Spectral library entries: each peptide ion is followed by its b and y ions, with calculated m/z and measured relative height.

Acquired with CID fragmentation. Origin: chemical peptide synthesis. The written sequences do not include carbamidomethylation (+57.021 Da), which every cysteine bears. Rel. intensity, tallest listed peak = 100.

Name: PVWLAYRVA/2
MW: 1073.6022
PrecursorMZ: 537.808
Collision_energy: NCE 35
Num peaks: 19
189.123 4 y2
197.128 25 b2
345.224 8 y3
346.708 1 y6^2
383.208 34 b3
439.748 6 y7^2
443.750 43 b7^2
489.282 3 y8^2
493.285 96 b8^2
496.292 39 b4
508.288 44 y4
567.329 26 b5
579.325 68 y5
692.409 35 y6
730.392 4 b6
878.488 100 y7
886.493 8 b7
977.557 3 y8
985.562 2 b8

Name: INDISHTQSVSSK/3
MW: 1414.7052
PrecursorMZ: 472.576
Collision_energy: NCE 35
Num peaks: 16
228.134 11 b2
321.177 2 y3
343.161 6 b3
368.695 1 y7^2
391.196 2 b7^2
420.245 1 y4
437.225 6 y8^2
455.225 21 b8^2
456.245 6 b4
480.741 19 y9^2
507.277 4 y5
537.283 13 y10^2
594.796 100 y11^2
635.336 9 y6
651.818 84 y12^2
736.384 2 y7

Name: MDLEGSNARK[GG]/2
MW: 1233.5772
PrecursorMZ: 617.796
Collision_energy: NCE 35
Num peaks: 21
247.075 15 b2
261.156 10 y1
360.159 21 b3
373.699 2 y6^2
417.257 15 y2
438.220 5 y7^2
488.294 15 y3
489.201 23 b4
494.762 49 y8^2
546.223 4 b5
552.276 15 y9^2
602.337 17 y4
633.255 2 b6
689.369 18 y5
746.390 100 y6
747.298 27 b7
818.335 4 b8
875.433 38 y7
974.436 16 b9
988.517 8 y8
1103.544 3 y9

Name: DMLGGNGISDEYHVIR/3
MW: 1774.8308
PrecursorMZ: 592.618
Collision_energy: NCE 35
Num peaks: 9
247.075 12 b2
360.159 7 b3
417.180 2 b4
509.751 5 y8^2
566.293 1 y9^2
651.826 2 y11^2
680.336 9 y12^2
708.847 100 y13^2
765.389 86 y14^2

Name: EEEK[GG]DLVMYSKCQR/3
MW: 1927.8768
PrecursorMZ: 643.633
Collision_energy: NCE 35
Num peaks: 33
232.108 3 y3^2
259.092 2 b2
296.155 4 y4^2
303.178 4 y2
315.640 2 b4^2
339.671 21 y5^2
373.154 1 b5^2
388.135 1 b3
421.203 40 y6^2
463.208 42 y3
479.230 2 b7^2
486.723 100 y7^2
536.257 64 y8^2
544.750 2 b8^2
591.303 16 y4
592.799 61 y9^2
626.282 54 b9^2
630.273 3 b4
650.313 79 y10^2
678.335 37 y5
733.845 2 b11^2
745.300 3 b5
771.382 68 y11^2
813.861 3 b12^2
835.903 48 y12^2
841.398 39 y6
858.384 2 b6
877.890 2 b13^2
900.424 2 y13^2
957.452 5 b7
972.439 18 y7
1071.507 9 y8
1088.493 1 b8

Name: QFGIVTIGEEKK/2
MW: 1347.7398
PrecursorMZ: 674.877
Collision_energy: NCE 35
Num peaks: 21
275.208 28 y2
276.134 11 b2
333.156 17 b3
402.727 11 y7^2
404.250 17 y3
446.240 17 b4
452.261 6 y8^2
533.293 6 y4
545.308 17 b5
590.314 67 y5
601.824 11 b11^2
610.848 11 y11^2
646.356 22 b6
703.398 28 y6
804.446 72 y7
903.515 100 y8
945.504 11 b9
1073.620 50 y10
1074.547 33 b10
1202.642 11 b11
1220.688 11 y11

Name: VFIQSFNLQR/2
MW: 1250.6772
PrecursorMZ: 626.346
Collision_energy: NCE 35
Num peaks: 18
247.144 38 b2
303.178 12 y2
360.228 18 b3
416.262 13 y3
446.735 8 y7^2
488.287 16 b4
503.277 46 y8^2
530.305 47 y4
575.319 21 b5
576.812 19 y9^2
677.373 62 y5
722.387 13 b6
764.405 100 y6
836.430 5 b7
892.464 68 y7
949.514 7 b8
1005.548 37 y8
1077.573 8 b9

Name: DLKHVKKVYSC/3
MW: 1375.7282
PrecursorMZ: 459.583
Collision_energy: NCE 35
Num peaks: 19
179.048 63 y1
229.118 5 b2
266.081 21 y2
361.221 11 b6^2
392.705 11 y6^2
425.269 11 b7^2
429.144 16 y3
442.239 53 y7^2
474.803 11 b8^2
494.272 11 b4
510.768 90 y8^2
556.335 26 b9^2
574.816 100 y9^2
593.341 16 b5
599.851 95 b10^2
631.358 16 y10^2
656.307 21 y5
784.402 16 y6
883.471 5 y7

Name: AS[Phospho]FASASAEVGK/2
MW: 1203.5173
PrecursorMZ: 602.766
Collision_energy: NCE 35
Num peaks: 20
204.134 12 y2
239.043 4 b2
303.203 19 y3
331.179 14 y7^2
386.111 5 b3
410.214 2 y9^2
432.245 18 y4
457.148 21 b4
483.748 7 y10^2
503.282 32 y5
544.180 12 b5
567.247 5 y11^2
590.314 60 y6
661.352 46 y7
748.384 70 y8
819.421 23 y9
902.329 100 b9
966.489 12 y10
1001.398 21 b10
1058.419 4 b11

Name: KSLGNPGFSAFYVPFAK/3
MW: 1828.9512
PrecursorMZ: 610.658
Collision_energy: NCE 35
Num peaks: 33
218.150 1 y2
362.705 3 y6^2
365.218 2 y3
386.240 3 b4
401.216 5 b8^2
436.239 46 y7^2
444.732 12 b9^2
462.271 78 y4
471.758 87 y8^2
480.251 62 b10^2
500.283 8 b5
515.274 12 y9^2
553.785 100 b11^2
561.340 45 y5
588.808 4 y10^2
597.336 2 b6
635.317 34 b12^2
654.357 3 b7
665.845 6 y12^2
684.851 64 b13^2
724.403 89 y6
733.377 4 b14^2
751.377 6 y14^2
801.425 23 b8
806.912 3 b15^2
807.919 9 y15^2
842.430 9 b16^2
871.471 89 y7
888.457 9 b9
942.508 7 y8
959.495 26 b10
1029.540 6 y9
1106.563 3 b11